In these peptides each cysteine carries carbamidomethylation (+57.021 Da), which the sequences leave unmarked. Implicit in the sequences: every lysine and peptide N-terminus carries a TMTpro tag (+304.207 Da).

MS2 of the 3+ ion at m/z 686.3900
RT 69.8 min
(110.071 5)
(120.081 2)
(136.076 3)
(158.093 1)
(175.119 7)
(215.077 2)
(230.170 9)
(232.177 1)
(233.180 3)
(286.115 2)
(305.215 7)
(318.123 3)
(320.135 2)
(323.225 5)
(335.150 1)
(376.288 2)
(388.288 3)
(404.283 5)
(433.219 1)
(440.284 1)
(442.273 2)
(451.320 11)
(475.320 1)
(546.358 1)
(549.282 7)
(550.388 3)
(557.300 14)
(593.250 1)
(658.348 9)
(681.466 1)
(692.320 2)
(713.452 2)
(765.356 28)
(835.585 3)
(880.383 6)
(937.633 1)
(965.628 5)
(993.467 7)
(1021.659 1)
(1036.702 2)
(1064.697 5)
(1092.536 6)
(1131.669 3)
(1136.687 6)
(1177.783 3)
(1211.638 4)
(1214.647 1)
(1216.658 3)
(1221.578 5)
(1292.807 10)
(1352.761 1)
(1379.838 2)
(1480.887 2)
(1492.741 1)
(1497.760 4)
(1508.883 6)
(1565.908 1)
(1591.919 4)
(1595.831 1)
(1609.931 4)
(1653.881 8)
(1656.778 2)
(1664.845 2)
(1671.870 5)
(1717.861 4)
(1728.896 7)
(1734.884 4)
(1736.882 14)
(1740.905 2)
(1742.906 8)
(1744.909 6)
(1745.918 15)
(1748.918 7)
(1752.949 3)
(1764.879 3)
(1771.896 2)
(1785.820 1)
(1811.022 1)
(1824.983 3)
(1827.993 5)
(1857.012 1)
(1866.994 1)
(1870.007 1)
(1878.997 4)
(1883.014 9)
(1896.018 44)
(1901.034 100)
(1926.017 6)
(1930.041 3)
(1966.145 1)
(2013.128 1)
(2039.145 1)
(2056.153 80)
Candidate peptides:
  VKEVLDSETLCR (prob. 99%)
PTMs: only the fixed ones | Precursor error: -0.1 ppm | Explained intensity: 23% | Bonds covered: 11 of 11 | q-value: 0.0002 | Protein's organism: Rattus norvegicus | Residues whose order the peaks leave open: none
Assignments: 175.119 [y(1)+ +R], 335.150 [y(2)+ +C], 549.282 [y(4)+ +TL], 765.356 [y(6)+ +SE], 880.383 [y(7)+ +D], 993.467 [y(8)+ +L], 1092.536 [y(9)+ +V], 1221.578 [y(10)+ +E], 1653.881 [y(11)+ +K], 404.283 [b(1)+ +V], 965.628 [b(3)+ +KE], 1064.697 [b(4)+ +V], 1177.783 [b(5)+ +L], 1292.807 [b(6)+ +D], 1379.838 [b(7)+ +S], 1508.883 [b(8)+ +E], 1609.931 [b(9)+ +T], 158.093 [y(1)-NH3+], 318.123 [y(2)-NH3+], 1591.919 [b(9)-H2O+], 376.288 [a(1)+], 937.633 [a(3)+], 1036.702 [a(4)+], 1480.887 [a(8)+], 305.215 [tag ion]

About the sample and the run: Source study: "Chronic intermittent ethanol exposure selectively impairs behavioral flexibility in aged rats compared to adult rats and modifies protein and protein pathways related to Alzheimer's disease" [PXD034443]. The sample derives from Rattus norvegicus. Sample details: material: hippocampus; time: young adult (8 weeks old at start); tmt mix: ethanol gavage and water gavage rats; fraction: 3. Digestion enzyme: trypsin. Recorded on Q Exactive HF.